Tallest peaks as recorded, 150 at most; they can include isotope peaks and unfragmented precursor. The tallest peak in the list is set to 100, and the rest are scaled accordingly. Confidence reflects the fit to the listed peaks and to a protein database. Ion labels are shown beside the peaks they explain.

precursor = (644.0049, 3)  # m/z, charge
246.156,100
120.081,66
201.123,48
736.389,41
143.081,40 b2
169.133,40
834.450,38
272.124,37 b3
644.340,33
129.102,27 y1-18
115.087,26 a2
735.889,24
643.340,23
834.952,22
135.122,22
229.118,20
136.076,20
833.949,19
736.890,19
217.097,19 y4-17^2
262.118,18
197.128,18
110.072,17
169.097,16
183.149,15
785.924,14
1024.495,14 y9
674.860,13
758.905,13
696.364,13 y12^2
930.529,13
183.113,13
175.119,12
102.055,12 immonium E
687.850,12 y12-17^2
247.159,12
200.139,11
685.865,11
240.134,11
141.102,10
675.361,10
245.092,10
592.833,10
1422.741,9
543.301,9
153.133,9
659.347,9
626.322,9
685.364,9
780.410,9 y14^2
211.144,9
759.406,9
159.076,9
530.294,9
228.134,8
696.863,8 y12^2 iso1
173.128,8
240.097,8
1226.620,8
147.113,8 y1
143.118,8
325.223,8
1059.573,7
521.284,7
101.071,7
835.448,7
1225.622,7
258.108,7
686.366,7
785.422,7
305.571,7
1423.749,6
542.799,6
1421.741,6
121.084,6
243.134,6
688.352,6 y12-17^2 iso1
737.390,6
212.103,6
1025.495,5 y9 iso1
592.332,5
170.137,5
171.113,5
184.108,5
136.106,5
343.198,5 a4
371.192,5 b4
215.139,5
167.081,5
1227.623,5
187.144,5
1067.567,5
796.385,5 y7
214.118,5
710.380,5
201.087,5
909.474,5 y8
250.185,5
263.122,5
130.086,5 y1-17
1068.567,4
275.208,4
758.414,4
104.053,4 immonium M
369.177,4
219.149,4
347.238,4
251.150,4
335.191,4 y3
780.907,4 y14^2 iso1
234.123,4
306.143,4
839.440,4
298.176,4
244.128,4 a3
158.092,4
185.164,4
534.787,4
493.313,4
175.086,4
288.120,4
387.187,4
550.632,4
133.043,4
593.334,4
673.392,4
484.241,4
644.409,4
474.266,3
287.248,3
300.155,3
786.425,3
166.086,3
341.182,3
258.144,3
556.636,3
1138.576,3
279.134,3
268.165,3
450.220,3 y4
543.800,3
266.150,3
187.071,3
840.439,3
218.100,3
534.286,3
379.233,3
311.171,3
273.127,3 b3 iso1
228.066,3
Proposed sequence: AAEVPAPIR(cit)DLSMKDSTK (85%)
Elemental formula: C82H140N22O29S
Calculated monoisotopic mass: 1928.9877 Da
Precursor mass error: +2.7 ppm
Explained intensity: 18%
Protein match: Titin (Ttn, A2ASS6)
Residues: 29248-29265
Precursor neutral mass: 1928.993 Da
Residues the ladder does not order: P5-A6, P7-R9, S12-K14, S16-T17

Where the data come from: The sample was sourced from Mus musculus. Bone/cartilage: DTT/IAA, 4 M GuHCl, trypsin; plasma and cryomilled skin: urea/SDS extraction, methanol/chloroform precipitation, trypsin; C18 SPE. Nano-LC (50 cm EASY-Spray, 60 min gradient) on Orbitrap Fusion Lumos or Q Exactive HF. Sample conditions: treatment: pulsed SILAC heavy lysine diet. The protein sample was treated with trypsin for digestion. Fragmentation: HCD.